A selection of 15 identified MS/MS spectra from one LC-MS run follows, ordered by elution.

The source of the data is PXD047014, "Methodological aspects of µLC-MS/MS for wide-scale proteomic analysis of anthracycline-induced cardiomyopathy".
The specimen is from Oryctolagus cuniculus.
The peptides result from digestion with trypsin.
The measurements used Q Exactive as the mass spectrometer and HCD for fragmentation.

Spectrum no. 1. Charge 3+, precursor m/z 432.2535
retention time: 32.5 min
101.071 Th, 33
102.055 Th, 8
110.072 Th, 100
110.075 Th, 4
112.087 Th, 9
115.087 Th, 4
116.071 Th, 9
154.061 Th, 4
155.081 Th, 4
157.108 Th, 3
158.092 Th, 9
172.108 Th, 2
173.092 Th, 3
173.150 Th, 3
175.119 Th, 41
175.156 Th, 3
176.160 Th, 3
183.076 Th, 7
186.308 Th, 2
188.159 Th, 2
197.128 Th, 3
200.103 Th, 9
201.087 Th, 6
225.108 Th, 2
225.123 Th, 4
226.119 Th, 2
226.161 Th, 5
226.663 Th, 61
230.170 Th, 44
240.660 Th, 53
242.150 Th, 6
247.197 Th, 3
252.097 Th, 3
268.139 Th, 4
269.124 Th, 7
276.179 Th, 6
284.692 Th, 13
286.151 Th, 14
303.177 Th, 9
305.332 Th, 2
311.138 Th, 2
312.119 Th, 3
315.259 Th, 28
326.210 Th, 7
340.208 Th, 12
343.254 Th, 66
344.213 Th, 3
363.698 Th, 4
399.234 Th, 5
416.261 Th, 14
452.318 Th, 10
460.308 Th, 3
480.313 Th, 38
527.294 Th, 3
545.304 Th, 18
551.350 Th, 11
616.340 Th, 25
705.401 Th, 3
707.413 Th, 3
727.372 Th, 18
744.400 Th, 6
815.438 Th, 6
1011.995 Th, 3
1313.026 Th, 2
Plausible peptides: {"[TMT6plex]-LHAQAELQR": "99%"}
What each peak is:
175.119,y1
303.177,y2
416.261,y3
545.304,y4
616.340,y5
744.400,y6
815.438,y7
343.254,b1
480.313,b2
240.660,b2++
551.350,b3
276.179,b3++
340.208,b4++
157.108,y1-H2O
158.092,y1-NH3
286.151,y2-NH3
399.234,y3-NH3
527.294,y4-H2O
727.372,y6-NH3
363.698,y6-H2O++
315.259,a1
452.318,a2
172.108,internal AQ-CO
173.092,internal AE-CO
183.076,internal AE-H2O
200.103,internal AQ
201.087,internal AE
242.150,internal LQ
101.071,imm Q
102.055,imm E
110.072,imm H
112.087,imm R-NH3
230.170,whole tag

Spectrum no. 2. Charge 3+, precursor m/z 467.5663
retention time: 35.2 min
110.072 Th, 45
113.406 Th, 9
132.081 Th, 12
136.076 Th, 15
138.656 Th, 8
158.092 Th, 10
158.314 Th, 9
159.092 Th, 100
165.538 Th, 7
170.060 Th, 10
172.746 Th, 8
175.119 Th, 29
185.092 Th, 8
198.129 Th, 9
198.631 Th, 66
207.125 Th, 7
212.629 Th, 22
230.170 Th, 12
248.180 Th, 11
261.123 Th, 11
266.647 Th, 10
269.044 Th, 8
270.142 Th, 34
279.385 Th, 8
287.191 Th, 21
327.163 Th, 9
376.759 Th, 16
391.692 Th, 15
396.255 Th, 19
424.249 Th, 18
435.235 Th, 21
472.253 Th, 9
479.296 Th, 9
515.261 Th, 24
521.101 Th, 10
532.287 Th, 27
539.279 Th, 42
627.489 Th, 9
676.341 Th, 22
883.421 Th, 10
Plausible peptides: {"[TMT6plex]-GHDWGSPPYR": "90%"}
What each peak is:
175.119,y1
435.235,y3
532.287,y4
266.647,y4++
676.341,y6
287.191,b1
424.249,b2
212.629,b2++
539.279,b3
270.142,b3++
391.692,b5++
158.092,y1-NH3
515.261,y4-NH3
396.255,a2
185.092,internal SP
261.123,internal PY
110.072,imm H
136.076,imm Y
159.092,imm W
230.170,whole tag

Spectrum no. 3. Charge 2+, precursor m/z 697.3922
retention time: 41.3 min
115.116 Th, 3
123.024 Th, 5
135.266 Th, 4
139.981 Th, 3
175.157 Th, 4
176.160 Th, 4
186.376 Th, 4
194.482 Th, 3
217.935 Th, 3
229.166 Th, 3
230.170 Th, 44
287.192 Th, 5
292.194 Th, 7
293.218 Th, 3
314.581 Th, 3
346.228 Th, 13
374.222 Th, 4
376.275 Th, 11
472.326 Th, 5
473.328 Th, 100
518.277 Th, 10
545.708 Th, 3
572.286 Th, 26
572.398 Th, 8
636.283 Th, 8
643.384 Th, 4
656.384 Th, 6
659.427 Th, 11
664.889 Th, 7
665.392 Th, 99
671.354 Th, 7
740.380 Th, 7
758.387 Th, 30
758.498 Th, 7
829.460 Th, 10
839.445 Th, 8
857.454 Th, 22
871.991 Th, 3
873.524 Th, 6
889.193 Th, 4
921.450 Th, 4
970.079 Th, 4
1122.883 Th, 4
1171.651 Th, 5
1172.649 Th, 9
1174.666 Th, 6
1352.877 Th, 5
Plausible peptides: {"[TMT6plex]-GSM[Oxidation]DVSVPK[TMT6plex]": "99%"}
What each peak is:
376.275,y1
473.328,y2
572.398,y3
659.427,y4
758.498,y5
873.524,y6
287.192,b1
374.222,b2
636.283,b4
921.450,b7
572.286,b4-CH4SO
671.354,b5-CH4SO
758.387,b6-CH4SO
857.454,b7-CH4SO
346.228,a2
665.392,precursor-CH4SO++
230.170,whole tag

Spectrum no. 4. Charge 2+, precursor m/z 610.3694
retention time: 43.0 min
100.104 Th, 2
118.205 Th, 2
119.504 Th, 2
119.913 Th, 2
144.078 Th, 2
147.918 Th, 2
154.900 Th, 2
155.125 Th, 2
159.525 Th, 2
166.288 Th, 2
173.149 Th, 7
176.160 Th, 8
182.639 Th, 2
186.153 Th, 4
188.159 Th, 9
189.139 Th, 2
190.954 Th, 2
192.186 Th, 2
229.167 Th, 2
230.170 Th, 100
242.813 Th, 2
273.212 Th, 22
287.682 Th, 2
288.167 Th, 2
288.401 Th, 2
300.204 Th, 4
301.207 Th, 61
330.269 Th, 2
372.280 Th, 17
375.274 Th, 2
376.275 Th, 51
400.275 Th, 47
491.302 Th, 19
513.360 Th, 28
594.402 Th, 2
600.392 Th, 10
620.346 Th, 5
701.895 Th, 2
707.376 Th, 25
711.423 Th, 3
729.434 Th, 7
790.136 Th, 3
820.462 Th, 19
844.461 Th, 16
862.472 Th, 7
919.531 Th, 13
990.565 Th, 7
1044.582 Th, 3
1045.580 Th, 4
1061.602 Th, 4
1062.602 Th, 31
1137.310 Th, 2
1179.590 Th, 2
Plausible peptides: {"[TMT6plex]-AVLSEDK[TMT6plex]": "99%"}
What each peak is:
376.275,y1
491.302,y2
620.346,y3
707.376,y4
820.462,y5
919.531,y6
301.207,b1
400.275,b2
513.360,b3
600.392,b4
729.434,b5
844.461,b6
711.423,b5-H2O
273.212,a1
372.280,a2
230.170,whole tag

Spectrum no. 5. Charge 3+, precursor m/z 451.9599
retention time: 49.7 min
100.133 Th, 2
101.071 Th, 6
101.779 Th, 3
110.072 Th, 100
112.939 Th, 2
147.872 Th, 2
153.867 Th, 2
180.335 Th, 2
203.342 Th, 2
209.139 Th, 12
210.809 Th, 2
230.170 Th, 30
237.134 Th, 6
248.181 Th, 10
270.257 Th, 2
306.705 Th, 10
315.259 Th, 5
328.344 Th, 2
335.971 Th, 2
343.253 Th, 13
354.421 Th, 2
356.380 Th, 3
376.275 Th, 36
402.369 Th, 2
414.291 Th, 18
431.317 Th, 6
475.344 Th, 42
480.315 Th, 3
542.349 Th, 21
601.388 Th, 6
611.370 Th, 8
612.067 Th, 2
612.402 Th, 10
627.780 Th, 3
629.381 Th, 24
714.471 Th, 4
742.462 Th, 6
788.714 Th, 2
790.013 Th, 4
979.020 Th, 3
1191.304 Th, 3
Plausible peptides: {"[TMT6plex]-LAQSIHVK[TMT6plex]": "99%"}
What each peak is:
376.275,y1
475.344,y2
612.402,y3
306.705,y3++
343.253,b1
414.291,b2
542.349,b3
629.381,b4
742.462,b5
611.370,b4-H2O
315.259,a1
601.388,a4
714.471,a5
209.139,internal HV-CO
237.134,internal HV
101.071,imm Q
110.072,imm H
230.170,whole tag

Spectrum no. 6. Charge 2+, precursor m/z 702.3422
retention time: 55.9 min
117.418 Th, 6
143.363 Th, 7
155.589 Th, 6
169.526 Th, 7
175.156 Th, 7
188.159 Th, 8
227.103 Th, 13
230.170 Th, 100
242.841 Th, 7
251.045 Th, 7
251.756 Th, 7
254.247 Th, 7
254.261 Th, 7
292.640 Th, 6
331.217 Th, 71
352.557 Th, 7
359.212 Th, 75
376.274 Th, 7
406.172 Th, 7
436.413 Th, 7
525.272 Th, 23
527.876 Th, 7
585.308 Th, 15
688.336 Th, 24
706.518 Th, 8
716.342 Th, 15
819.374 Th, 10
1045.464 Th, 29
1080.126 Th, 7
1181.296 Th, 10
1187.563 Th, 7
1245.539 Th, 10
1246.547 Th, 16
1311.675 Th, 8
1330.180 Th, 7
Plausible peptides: {"[TMT6plex]-EPEMYC[Methylthio]K[TMT6plex]": "99%"}
What each peak is:
376.274,y1
525.272,y2
688.336,y3
819.374,y4
1045.464,y6
359.212,b1
585.308,b3
716.342,b4
331.217,a1
227.103,internal PE
230.170,whole tag

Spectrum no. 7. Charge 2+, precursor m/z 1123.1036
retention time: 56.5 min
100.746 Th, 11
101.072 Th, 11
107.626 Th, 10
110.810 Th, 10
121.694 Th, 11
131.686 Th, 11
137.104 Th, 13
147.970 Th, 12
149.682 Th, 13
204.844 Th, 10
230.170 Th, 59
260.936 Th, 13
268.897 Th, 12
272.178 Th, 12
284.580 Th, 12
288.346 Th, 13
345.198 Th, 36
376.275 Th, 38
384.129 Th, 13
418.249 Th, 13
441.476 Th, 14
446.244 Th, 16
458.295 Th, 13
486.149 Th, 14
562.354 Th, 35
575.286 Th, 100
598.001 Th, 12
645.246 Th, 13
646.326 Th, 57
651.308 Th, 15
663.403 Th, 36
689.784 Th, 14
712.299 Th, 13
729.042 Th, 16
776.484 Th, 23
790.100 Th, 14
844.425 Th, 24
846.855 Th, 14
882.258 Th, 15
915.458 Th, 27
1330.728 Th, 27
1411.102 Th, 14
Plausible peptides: {"[TMT6plex]-DTEAPTAPQNSQLTWK[TMT6plex]": "99%"}
What each peak is:
376.275,y1
562.354,y2
663.403,y3
776.484,y4
1330.728,y9
345.198,b1
446.244,b2
575.286,b3
646.326,b4
844.425,b6
915.458,b7
418.249,a2
101.072,imm Q
230.170,whole tag

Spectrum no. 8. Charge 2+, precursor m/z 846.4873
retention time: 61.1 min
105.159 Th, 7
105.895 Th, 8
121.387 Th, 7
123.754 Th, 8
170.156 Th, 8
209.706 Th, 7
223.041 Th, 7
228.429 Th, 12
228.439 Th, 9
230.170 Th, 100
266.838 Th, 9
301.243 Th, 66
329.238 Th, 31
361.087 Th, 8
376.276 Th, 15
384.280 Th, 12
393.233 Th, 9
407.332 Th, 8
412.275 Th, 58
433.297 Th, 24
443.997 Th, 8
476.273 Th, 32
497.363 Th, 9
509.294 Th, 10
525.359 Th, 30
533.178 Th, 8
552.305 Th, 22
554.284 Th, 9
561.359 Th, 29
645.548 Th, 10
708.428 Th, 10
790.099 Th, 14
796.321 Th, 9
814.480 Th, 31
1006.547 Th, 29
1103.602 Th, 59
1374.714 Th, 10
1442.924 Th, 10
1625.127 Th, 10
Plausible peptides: {"[TMT6plex]-VM[Oxidation]LPPNSFQGK[TMT6plex]": "90%"}
What each peak is:
376.276,y1
433.297,y2
561.359,y3
708.428,y4
1006.547,y7
1103.602,y8
552.305,y8++
329.238,b1
476.273,b2
412.275,b2-CH4SO
525.359,b3-CH4SO
301.243,a1
814.480,precursor-CH4SO++
230.170,whole tag

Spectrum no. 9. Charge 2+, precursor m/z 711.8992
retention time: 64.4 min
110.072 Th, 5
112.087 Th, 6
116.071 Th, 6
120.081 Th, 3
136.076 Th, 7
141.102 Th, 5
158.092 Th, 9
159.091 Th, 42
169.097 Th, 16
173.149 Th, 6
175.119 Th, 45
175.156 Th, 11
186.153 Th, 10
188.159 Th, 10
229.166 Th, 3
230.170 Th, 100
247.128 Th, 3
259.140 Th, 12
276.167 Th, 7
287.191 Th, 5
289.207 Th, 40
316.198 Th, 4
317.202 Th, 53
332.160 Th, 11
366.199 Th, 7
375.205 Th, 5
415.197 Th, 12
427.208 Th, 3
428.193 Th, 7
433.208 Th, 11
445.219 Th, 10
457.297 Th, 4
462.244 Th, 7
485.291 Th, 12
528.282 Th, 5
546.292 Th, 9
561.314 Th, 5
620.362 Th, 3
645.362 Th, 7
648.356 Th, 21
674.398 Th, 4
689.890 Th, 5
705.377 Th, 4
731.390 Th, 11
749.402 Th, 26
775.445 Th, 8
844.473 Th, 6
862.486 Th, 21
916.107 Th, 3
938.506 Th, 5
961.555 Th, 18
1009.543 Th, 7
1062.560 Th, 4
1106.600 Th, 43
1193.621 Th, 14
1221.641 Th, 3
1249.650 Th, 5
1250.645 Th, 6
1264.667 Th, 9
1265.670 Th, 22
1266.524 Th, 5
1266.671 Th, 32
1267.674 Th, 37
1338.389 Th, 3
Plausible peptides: {"[TMT6plex]-SPAYTLVWTR": "99%"}
What each peak is:
175.119,y1
276.167,y2
462.244,y3
561.314,y4
674.398,y5
775.445,y6
938.506,y7
1009.543,y8
1106.600,y9
317.202,b1
485.291,b3
648.356,b4
749.402,b5
862.486,b6
961.555,b7
158.092,y1-NH3
259.140,y2-NH3
445.219,y3-NH3
731.390,b5-H2O
844.473,b6-H2O
289.207,a1
457.297,a3
620.362,a4
141.102,internal PA-CO
169.097,internal PA
332.160,internal PAY
433.208,internal PAYT
546.292,internal PAYTL
645.362,internal PAYTLV
112.087,imm R-NH3
136.076,imm Y
159.091,imm W
230.170,whole tag

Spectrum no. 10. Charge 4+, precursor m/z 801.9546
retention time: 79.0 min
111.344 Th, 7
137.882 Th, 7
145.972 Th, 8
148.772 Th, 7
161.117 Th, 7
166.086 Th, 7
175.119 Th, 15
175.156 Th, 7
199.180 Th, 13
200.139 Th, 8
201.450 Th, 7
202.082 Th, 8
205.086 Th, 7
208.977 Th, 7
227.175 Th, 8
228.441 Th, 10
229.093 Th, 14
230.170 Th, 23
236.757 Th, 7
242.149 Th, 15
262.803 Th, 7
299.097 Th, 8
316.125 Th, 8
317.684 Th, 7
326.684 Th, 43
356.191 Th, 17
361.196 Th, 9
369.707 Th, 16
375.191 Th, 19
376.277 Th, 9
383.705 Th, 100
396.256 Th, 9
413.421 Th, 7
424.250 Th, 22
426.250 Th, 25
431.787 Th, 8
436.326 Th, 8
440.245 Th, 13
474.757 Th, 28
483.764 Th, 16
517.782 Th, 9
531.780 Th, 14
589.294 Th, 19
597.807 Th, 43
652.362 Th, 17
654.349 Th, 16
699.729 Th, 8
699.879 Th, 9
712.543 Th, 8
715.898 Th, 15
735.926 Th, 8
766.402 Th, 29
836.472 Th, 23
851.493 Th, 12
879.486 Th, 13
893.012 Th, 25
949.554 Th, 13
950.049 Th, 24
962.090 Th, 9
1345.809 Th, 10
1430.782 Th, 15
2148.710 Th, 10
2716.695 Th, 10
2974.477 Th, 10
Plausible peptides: {"[TMT6plex]-GHLDNISNNLLIGAINIENGK[TMT6plex]ANSVR": "90%"}
What each peak is:
175.119,y1
1430.782,y11
715.898,y11++
836.472,y14++
893.012,y15++
949.554,y16++
424.250,b2
652.362,b4
326.684,b4++
766.402,b5
383.705,b5++
879.486,b6
440.245,b6++
483.764,b7++
597.807,b9++
654.349,b10++
375.191,b5-NH3++
474.757,b7-H2O++
531.780,b8-H2O++
589.294,b9-NH3++
396.256,a2
851.493,a6
199.180,internal LL-CO
202.082,internal SN
227.175,internal LL
229.093,internal NN
242.149,internal IGA
316.125,internal SNN
356.191,internal GAIN
230.170,whole tag
950.049,y16++ M+1

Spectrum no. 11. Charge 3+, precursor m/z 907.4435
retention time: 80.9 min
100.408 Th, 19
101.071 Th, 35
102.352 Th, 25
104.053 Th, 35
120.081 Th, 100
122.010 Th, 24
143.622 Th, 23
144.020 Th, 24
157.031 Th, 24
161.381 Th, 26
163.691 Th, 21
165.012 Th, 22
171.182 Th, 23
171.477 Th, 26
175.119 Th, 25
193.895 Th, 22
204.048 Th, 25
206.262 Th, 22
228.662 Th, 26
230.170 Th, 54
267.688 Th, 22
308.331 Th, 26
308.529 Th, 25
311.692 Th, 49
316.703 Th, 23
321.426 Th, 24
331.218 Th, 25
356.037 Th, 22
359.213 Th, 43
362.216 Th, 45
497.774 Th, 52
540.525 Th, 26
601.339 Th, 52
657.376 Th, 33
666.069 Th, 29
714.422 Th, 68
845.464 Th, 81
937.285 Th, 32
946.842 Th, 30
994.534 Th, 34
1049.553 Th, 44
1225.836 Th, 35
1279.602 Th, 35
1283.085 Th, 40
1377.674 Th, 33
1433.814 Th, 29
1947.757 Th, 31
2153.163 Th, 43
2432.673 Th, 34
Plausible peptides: {"[TMT6plex]-ELELMFGC[Methylthio]QVEGDAAETPPRPR": "90%"}
What each peak is:
175.119,y1
311.692,y5++
362.216,y6++
994.534,y9
497.774,y9++
359.213,b1
601.339,b3
714.422,b4
845.464,b5
1049.553,b7
1377.674,y13-NH3
331.218,a1
101.071,imm Q
104.053,imm M
120.081,imm F
230.170,whole tag

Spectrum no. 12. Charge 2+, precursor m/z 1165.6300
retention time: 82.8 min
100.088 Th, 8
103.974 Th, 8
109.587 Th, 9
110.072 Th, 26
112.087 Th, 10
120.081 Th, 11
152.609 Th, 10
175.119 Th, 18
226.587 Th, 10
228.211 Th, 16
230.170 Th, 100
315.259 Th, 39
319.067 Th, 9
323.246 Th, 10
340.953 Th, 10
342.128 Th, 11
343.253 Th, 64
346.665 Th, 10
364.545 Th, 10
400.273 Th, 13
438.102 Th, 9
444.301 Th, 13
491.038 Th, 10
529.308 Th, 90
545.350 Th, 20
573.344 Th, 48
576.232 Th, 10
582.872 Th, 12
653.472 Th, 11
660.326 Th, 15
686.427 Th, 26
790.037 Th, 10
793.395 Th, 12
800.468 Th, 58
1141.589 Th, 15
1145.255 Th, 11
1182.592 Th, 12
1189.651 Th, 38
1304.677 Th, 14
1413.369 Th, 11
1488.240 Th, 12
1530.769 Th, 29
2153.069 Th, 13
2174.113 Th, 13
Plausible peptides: {"[TMT6plex]-ITELNPEDFSVVVEPGVTR": "99%"}
What each peak is:
175.119,y1
529.308,y5
1189.651,y11
1304.677,y12
1530.769,y14
343.253,b1
444.301,b2
573.344,b3
686.427,b4
800.468,b5
1141.589,b8
315.259,a1
545.350,a3
342.128,internal PED
576.232,internal PEDFS
112.087,imm R-NH3
120.081,imm F
230.170,whole tag

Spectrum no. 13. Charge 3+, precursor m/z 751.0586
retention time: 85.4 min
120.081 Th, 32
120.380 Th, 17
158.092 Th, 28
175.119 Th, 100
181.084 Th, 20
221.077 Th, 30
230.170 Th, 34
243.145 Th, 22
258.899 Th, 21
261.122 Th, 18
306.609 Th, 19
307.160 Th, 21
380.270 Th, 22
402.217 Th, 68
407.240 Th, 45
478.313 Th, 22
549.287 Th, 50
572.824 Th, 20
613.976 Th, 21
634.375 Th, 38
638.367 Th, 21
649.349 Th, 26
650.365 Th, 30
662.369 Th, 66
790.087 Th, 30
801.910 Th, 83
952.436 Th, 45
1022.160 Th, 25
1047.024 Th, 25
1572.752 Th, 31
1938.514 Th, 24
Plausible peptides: {"[TMT6plex]-GDFIPGLRVDGMDILC[Methylthio]VR": "90%"}
What each peak is:
175.119,y1
649.349,y5
952.436,y8
402.217,b2
549.287,b3
662.369,b4
650.365,b10++
801.910,b13++
158.092,y1-NH3
1572.752,y14-NH3
634.375,a4
120.081,imm F
230.170,whole tag

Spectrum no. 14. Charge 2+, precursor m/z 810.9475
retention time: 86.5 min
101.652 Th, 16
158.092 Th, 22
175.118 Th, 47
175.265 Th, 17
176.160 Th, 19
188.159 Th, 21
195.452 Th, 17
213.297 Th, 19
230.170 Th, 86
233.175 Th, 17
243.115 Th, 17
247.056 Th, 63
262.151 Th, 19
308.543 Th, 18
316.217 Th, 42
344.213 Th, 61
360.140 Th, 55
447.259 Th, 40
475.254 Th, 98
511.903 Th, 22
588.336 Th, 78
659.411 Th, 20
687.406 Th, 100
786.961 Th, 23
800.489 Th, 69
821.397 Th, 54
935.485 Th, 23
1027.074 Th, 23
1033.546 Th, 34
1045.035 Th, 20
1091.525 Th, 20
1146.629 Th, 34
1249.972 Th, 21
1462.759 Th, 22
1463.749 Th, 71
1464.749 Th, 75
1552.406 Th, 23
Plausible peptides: {"[TMT6plex]-NMLVLPC[Methylthio]LISSR": "99%"}
What each peak is:
175.118,y1
262.151,y2
821.397,y7
1033.546,y9
1146.629,y10
344.213,b1
475.254,b2
588.336,b3
687.406,b4
800.489,b5
158.092,y1-NH3
316.217,a1
447.259,a2
659.411,a4
247.056,internal PC[Methylthio]
360.140,internal LPC[Methylthio]
230.170,whole tag

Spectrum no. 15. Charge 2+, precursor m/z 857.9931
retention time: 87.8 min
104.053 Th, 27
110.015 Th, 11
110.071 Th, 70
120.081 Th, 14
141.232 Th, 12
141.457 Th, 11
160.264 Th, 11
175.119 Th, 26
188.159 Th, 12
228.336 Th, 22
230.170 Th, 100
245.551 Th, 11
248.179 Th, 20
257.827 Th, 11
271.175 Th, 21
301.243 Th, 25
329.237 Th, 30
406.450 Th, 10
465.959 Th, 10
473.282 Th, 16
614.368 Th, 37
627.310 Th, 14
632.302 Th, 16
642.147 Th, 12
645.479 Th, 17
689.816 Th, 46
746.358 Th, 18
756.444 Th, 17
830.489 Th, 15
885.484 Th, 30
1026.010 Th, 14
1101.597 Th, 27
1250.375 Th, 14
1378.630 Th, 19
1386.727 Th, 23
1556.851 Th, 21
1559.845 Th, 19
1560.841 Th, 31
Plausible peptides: {"[TMT6plex]-VGIDAAEMLLANLR": "90%"}
What each peak is:
175.119,y1
473.282,y4
830.489,y7
1101.597,y10
1386.727,y13
329.237,b1
614.368,b4
756.444,b6
885.484,b7
271.175,y2-NH3
301.243,a1
104.053,imm M
230.170,whole tag